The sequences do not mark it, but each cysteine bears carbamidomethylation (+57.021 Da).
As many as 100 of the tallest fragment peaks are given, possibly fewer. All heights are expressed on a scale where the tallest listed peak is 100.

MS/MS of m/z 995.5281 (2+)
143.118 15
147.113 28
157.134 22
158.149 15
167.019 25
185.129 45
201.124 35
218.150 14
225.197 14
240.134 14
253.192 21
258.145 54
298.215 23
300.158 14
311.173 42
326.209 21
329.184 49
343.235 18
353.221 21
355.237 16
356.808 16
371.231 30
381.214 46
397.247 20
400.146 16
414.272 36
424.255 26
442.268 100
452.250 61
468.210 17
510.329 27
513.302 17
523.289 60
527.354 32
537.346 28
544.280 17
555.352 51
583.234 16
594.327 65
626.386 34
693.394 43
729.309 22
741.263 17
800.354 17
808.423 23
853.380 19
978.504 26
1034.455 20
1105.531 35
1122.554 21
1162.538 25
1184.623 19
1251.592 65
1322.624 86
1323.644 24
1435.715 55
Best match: LALSGILAEQGEDVAAAYAK [99%]
PTMs: none | Precursor error: -0.1 ppm | Share of listed intensity explained: 67% | Bonds covered: 15 of 19 | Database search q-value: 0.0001
Interpreted peaks: 442.268 = b5 | 1322.624 = y13 | 1251.592 = y12 | 594.327 = y6 | 452.250 = y4 | 523.289 = y5 | 1435.715 = y14 | 258.145 = int. LSG | 555.352 = b6 | 329.184 = int. ALSG | 381.214 = y3 | 185.129 = b2 | 693.394 = y7 | 414.272 = a5 | 1105.531 = y11-NH3 | 201.124 = y2-NH3 | 527.354 = a6 | 371.231 = int. LSGI | 147.113 = y1 | 537.346 = b6-H2O | 424.255 = b5-H2O | 298.215 = b3 | 808.423 = y8 | 157.134 = a2 | 1122.554 = y11 | 355.237 = int. GILA | 218.150 = y2 | 240.134 = int. LSG-H2O

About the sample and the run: The proteins underwent trypsin digestion. The fragmentation method was HCD, and the measurements were made on Q Exactive.